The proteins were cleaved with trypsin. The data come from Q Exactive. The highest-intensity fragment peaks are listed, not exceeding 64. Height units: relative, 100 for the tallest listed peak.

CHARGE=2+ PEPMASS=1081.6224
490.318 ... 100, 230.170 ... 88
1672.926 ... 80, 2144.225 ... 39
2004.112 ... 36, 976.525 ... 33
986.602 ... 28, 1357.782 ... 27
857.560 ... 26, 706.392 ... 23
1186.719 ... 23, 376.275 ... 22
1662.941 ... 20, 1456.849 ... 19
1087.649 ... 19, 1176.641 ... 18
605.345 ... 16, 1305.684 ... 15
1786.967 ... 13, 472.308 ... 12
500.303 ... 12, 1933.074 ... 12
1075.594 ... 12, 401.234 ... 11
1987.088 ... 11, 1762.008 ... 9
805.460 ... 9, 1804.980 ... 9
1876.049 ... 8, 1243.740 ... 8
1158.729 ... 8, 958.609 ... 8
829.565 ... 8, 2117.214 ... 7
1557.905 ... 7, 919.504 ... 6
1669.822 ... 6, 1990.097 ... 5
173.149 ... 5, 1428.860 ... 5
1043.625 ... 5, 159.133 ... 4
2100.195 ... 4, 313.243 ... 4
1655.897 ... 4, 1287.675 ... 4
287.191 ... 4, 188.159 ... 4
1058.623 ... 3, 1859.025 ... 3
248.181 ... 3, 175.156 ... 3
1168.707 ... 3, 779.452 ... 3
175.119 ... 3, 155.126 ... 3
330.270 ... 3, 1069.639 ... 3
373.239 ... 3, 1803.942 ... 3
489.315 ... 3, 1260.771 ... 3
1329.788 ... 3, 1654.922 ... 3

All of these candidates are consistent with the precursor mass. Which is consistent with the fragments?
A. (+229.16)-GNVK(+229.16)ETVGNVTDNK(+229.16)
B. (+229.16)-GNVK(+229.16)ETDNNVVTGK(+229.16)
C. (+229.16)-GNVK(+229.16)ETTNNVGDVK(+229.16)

A ((+229.16)-GNVK(+229.16)ETVGNVTDNK(+229.16)). Matched b and y ions stand at 27 for A, 14 for B and 14 for C.

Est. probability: 99%
Peak annotations: 376.275 (y1); 490.318 (y2); 605.345 (y3); 706.392 (y4); 805.460 (y5); 919.504 (y6); 976.525 (y7); 1075.594 (y8); 1176.641 (y9); 1305.684 (y10); 1662.941 (y11); 1762.008 (y12); 1876.049 (y13); 287.191 (b1); 401.234 (b2); 500.303 (b3); 857.560 (b4); 986.602 (b5); 1087.649 (b6); 1186.719 (b7); 1243.740 (b8); 1357.782 (b9); 1456.849 (b10); 1557.905 (b11); 779.452 (b11++); 1672.926 (b12); 1786.967 (b13); 1287.675 (y10-H2O); 1859.025 (y13-NH3); 1069.639 (b6-H2O); 1168.707 (b7-H2O); 1654.922 (b12-H2O); 1655.897 (b12-NH3); 373.239 (a2); 472.308 (a3); 829.565 (a4); 958.609 (a5); 1158.729 (a7); 1329.788 (a9); 1428.860 (a10); 230.170 (cleaved tag)